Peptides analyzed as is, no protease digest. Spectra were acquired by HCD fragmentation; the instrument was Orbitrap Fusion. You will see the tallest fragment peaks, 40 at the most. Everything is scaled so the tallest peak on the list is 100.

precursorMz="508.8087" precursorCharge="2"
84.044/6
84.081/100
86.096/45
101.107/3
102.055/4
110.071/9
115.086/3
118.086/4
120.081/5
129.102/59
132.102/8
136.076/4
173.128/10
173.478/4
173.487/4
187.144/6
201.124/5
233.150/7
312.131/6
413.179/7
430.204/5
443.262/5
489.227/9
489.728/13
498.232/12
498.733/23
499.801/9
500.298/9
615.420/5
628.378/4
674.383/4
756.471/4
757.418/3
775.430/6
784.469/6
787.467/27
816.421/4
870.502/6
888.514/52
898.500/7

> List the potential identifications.
KTGDRIITI
Posterior probability: 99%

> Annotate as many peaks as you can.
  84.081 K-NH3 immonium
  86.096 L/I immonium
  101.107 a1
  132.102 y1
  233.150 y2
  430.204 int TGDR
  443.262 b8²⁺
  499.801 p-H2O²⁺
  500.298 p-NH3²⁺
  615.420 y5
  756.471 a7
  784.469 b7
  787.467 y7
  870.502 y8-H2O
  888.514 y8

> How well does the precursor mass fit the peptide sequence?
The m/z calculates to 508.8086, so the error is +0.2 ppm.

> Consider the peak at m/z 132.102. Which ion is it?
Identity of m/z 132.102: y1 - the last residue (I), charge 1+.

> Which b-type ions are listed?
b7 and b8.